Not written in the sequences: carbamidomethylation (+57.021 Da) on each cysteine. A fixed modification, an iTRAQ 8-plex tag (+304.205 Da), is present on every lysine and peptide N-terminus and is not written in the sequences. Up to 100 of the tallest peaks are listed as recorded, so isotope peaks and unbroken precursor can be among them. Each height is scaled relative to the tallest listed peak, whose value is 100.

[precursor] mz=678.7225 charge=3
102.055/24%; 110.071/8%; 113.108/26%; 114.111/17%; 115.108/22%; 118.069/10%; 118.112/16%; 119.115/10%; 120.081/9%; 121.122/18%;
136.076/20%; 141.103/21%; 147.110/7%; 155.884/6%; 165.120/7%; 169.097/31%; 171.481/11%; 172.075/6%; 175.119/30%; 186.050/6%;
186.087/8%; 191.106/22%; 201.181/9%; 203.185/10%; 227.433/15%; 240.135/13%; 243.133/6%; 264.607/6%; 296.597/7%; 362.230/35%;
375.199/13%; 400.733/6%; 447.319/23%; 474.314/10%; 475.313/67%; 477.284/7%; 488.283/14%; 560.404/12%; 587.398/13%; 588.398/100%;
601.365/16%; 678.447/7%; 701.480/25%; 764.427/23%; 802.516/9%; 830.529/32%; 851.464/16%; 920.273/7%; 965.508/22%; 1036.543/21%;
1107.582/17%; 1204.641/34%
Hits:
* GLLIEPAANSYLLAER | 0.99
Mods: only the fixed ones
Elemental formula: C85[13C]7H152N23[15N]O27
Matched intensity: 79%
Residues whose order the peaks leave open: A14-E15
Ion assignments: imm E 102.055 | reporter 113.108 | reporter 114.111 | reporter 115.108 | reporter 118.112 | reporter 119.115 | reporter 121.122 | imm Y 136.076 | int PA-CO 141.103 | int PA 169.097 | y1 175.119 | int AN 186.087 | int PAA 240.135 | int IE 243.133 | b1 362.230 | y3 375.199 | a2 447.319 | b2 475.313 | y4 488.283 | a3 560.404 | b3 588.398 | y5 601.365 | b4 701.480 | y6 764.427 | b5 830.529 | y7 851.464 | y8 965.508 | y9 1036.543 | y10 1107.582 | y11 1204.641

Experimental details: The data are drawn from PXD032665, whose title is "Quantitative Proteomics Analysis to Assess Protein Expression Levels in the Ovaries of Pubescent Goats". The material is from Capra hircus. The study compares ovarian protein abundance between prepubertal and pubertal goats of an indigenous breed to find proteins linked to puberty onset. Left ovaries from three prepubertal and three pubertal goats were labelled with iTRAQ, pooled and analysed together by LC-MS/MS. Sample conditions: strain: Anhui white goat; material: ovary; itraq mix: prepubertal and pubertal ovaries. Proteins were cut into peptides with trypsin. Recorded on Q Exactive HF.